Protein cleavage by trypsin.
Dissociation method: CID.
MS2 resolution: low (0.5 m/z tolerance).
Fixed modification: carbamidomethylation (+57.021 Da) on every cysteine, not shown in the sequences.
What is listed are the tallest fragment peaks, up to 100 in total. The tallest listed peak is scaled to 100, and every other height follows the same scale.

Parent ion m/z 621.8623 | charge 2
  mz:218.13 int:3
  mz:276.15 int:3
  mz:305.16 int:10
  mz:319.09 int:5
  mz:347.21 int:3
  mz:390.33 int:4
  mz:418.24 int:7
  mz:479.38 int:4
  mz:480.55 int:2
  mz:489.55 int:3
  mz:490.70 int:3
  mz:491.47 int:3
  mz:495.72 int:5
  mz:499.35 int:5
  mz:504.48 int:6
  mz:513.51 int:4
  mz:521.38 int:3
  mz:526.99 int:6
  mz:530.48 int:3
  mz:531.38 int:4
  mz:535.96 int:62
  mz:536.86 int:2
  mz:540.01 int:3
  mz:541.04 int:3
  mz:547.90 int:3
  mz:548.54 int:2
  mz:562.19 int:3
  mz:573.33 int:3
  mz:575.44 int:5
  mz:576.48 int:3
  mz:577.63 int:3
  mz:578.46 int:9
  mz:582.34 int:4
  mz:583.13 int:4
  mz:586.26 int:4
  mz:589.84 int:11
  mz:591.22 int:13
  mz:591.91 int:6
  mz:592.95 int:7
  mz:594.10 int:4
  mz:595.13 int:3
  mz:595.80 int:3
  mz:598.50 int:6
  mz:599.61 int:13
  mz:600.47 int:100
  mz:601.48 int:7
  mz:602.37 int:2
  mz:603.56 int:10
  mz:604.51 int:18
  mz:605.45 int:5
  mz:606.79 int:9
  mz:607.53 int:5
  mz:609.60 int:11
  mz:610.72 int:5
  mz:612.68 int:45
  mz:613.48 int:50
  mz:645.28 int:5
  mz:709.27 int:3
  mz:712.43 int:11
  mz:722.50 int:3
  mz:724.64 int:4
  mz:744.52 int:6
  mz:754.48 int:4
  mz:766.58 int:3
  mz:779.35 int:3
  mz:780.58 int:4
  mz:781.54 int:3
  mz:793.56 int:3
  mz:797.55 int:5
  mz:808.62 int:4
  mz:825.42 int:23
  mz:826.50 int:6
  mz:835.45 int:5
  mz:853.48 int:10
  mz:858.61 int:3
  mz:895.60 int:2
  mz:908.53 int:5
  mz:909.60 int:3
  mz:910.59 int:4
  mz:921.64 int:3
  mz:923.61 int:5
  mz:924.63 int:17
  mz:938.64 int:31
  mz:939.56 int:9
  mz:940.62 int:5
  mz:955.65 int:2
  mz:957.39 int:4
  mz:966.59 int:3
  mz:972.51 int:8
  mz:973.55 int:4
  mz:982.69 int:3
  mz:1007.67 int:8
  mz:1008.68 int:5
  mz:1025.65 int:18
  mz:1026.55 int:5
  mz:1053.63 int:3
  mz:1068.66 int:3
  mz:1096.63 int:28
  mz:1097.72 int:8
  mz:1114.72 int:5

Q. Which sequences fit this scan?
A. (+43.01)-EIGRVNLLSAK [fairly confident]

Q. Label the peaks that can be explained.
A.
y10++ 535.96
p-H2O++ 612.68
b8 938.64
b10 1096.63
b7 825.42
b9 1025.65
b6 712.43
y3 305.16
b9-H2O 1007.67
b10 M+1 1097.72
y4 418.24
y7 744.52
b7 M+1 826.50
b9 M+1 1026.55
b9-H2O M+1 1008.68
b4 499.35
y5 531.38
y10-NH3 1053.63
y2 218.13

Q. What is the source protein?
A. RNA polymerase sigma factor SigA (sigA, P06224), residues 108 to 118.